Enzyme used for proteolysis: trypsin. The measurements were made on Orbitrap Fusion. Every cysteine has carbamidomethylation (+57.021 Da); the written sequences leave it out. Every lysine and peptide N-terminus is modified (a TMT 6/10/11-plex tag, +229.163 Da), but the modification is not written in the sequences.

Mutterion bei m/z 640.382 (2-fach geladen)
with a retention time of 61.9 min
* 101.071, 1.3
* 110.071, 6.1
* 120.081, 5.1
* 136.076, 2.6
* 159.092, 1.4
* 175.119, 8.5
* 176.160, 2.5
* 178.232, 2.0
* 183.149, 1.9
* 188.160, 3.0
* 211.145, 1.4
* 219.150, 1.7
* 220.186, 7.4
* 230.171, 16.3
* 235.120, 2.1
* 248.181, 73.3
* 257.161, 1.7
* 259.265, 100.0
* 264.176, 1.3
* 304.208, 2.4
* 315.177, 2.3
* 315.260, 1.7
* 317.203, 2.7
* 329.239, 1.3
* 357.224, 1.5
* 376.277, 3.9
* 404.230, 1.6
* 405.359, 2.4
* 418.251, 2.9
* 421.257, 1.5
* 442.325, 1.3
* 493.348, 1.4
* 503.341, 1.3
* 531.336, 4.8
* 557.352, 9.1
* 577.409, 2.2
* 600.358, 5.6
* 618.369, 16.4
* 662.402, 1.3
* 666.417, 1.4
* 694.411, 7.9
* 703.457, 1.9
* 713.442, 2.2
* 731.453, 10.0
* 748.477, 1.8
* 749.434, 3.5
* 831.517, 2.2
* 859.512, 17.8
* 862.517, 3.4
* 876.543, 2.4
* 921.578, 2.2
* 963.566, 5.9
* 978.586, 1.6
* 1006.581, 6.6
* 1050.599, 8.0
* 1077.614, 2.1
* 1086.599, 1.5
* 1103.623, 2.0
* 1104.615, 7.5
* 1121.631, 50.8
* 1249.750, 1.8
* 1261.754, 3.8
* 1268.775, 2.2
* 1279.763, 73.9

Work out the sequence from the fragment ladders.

The neutral mass of the precursor (m/z 640.382, 2+) is 1278.749 Da.

Starting from water plus a proton (19.018), the y series reads from the C-terminus:
y1 175.119: +156.101 = R
y3 421.257: +246.138 = tentatively F + V, order unknown
y5 662.402: +241.145 = tentatively L/I + Q, order unknown
y6 749.434: +87.032 = S
y7 862.517: +113.083 = L/I
y8 963.566: +101.049 = T
The last y ion falls 316.19 short of MH+, which corresponds to S with the terminal +229.16

b ions in order from the N-terminus, measured from a proton (1.007):
b1 317.203: +316.196 = S with the terminal +229.16
b2 418.251: +101.048 = T
b3 531.336: +113.085 = L/I
b4 618.369: +87.033 = S
b5 731.453: +113.084 = L/I
b6 859.512: +128.059 = Q
b7 1006.581: +147.069 = F
Delta (MH+ - H2O - last b): 255.17 = tentatively R + V, order unknown

Given the precursor mass, the b ion at 1006.581 and the y ion at 175.119 break bonds that are 99.06 apart: V

STLSLQFVR matches; calculated mass 1278.750 Da. The mass differences alone cannot distinguish L from I.

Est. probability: 99%
Fragment assignments: 101.071: immonium Q | 120.081: immonium F | 175.119: y(1) | 230.171: cleaved tag | 257.161: y(2)-NH3 | 317.203: b(1) | 404.230: y(3)-NH3 | 418.251: b(2) | 421.257: y(3) | 503.341: a(3) | 531.336: b(3) | 600.358: b(4)-H2O | 618.369: b(4) | 662.402: y(5) | 703.457: a(5) | 713.442: b(5)-H2O | 731.453: b(5) | 749.434: y(6) | 831.517: a(6) | 859.512: b(6) | 862.517: y(7) | 963.566: y(8) | 978.586: a(7) | 1006.581: b(7) | 1279.763: precursor